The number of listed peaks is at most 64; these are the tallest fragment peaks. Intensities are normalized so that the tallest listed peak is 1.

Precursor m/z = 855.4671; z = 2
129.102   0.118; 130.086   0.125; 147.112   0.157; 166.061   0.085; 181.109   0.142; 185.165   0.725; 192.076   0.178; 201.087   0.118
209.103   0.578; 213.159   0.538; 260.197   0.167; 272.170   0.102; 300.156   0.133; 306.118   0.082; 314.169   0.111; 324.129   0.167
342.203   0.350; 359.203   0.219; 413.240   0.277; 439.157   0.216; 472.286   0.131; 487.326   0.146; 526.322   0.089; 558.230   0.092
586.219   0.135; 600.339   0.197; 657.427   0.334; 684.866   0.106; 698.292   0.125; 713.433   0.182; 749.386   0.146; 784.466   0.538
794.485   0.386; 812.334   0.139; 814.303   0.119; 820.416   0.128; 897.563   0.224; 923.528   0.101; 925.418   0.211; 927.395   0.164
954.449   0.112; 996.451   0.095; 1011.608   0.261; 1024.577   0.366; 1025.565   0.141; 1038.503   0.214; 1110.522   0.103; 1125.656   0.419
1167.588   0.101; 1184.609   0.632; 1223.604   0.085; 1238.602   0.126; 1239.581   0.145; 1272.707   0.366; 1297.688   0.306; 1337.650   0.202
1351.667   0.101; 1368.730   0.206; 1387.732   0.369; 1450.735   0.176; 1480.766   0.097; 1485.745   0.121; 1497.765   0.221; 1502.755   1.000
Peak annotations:
y1 147.11
y2 260.20
y4 487.33
y6 657.43
y7 794.49
y8 923.53
y9 1024.58
y10 1184.61
y11 1297.69
y12 1368.73
y12²⁺ 684.87
y13 1497.77
y13²⁺ 749.39
b2 213.16
b3 342.20
b4 413.24
b5 526.32
b10 1110.52
b11 1223.60
b12 1337.65
b13 1450.74
y1-H2O 129.10
y1-NH3 130.09
y10-NH3 1167.59
a2 185.17
int. EA 201.09
int. VEA 300.16
int. EHG-H2O 306.12
int. EAL 314.17
int. EHG 324.13
Best hit: LVEALC(cam)TEHGINLLK - secure
Precursor mass error: +0.9 ppm | Protein match: 40S ribosomal protein S12 (MEDL_8657, A0A8S3QDN3) | Location: 131-145 | Organism: Mytilus edulis | Measured neutral mass: 1708.920 Da

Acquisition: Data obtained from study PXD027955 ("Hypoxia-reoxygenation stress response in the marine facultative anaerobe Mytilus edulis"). organism=Mytilus edulis. Sample conditions: material: digestive gland mitochondria; extract: phosphoprotein enrichment; treatment: normoxic control. The proteins underwent trypsin digestion. The mass spectrometer used for acquisition was Q Exactive.